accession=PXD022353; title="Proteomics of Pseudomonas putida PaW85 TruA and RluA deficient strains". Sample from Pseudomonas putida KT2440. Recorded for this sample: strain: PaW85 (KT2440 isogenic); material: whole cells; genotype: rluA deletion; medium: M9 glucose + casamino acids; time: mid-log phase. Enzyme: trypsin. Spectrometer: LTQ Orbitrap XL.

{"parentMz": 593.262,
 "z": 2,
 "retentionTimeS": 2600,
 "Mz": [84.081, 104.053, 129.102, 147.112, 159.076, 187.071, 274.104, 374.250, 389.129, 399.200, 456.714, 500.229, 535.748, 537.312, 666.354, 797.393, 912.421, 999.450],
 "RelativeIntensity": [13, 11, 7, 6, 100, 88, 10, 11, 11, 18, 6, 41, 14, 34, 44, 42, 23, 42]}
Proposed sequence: DASDMEYARK (confidence 0.99)
Modified residues: none; Elemental formula: C48H76N14O19S; Monoisotopic mass: 1184.5132 Da; Intensity explained: 100%; Cleavages seen: 8 of 9; Protein: Pyruvate kinase (pykA, Q88N54); Protein positions: 198-207; Stretches of unproven order: A8-R9
Assignments:
* 159.076 = a2+
* 187.071 = b2+
* 666.354 = y5+
* 999.450 = y8+
* 797.393 = y6+
* 500.229 = y8++
* 537.312 = y4+
* 912.421 = y7+
* 399.200 = y6++
* 535.748 = y9++
* 84.081 = imm K-NH3
* 389.129 = b4+
* 374.250 = y3+
* 104.053 = imm M
* 274.104 = b3+
* 129.102 = y1-H2O+
* 456.714 = y7++
* 147.112 = y1+